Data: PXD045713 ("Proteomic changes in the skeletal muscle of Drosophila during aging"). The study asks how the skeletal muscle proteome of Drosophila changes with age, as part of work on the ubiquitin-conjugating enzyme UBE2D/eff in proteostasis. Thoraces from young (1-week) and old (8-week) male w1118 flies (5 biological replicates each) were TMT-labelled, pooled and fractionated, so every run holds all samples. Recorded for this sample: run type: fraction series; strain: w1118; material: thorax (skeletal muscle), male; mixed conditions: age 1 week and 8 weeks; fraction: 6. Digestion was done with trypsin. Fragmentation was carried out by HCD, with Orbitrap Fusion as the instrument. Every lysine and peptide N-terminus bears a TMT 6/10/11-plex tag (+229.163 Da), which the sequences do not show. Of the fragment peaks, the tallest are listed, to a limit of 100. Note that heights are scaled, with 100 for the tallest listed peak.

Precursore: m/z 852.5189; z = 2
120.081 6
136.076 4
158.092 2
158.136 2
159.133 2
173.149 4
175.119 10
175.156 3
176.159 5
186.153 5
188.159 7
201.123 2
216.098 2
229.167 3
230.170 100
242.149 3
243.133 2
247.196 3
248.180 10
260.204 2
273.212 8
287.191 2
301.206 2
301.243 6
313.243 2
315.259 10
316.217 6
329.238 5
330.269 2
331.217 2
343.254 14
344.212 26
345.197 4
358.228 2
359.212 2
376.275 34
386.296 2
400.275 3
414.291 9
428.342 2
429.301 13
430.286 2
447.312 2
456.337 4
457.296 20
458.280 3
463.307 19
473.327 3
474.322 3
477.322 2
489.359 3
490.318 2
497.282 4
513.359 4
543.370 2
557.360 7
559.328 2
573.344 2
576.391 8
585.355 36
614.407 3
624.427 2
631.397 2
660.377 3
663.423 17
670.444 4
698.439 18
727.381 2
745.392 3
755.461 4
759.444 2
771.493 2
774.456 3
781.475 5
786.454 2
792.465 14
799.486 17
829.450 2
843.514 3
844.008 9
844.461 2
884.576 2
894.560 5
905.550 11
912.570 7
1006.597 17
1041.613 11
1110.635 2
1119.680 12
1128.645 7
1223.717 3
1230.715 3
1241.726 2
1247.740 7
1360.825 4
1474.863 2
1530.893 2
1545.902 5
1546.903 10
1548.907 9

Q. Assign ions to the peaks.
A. 376.275 -> y1 | 463.307 -> y2 | 576.391 -> y3 | 663.423 -> y4 | 792.465 -> y5 | 905.550 -> y6 | 1006.597 -> y7 | 1119.680 -> y8 | 1247.740 -> y9 | 1360.825 -> y10 | 344.212 -> b1 | 457.296 -> b2 | 585.355 -> b3 | 698.439 -> b4 | 799.486 -> b5 | 912.570 -> b6 | 1041.613 -> b7 | 1128.645 -> b8 | 1241.726 -> b9 | 774.456 -> y5-H2O | 1230.715 -> y9-NH3 | 781.475 -> b5-H2O | 894.560 -> b6-H2O | 1110.635 -> b8-H2O | 1223.717 -> b9-H2O | 316.217 -> a1 | 429.301 -> a2 | 557.360 -> a3 | 670.444 -> a4 | 771.493 -> a5 | 884.576 -> a6 | 843.514 -> p-H2O^2 | 844.008 -> p-NH3^2 | 201.123 -> internal SL | 242.149 -> internal LQ | 243.133 -> internal IE | 230.170 -> whole tag

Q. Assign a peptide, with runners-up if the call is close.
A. {"NLQLTIESLSK": "very strong"}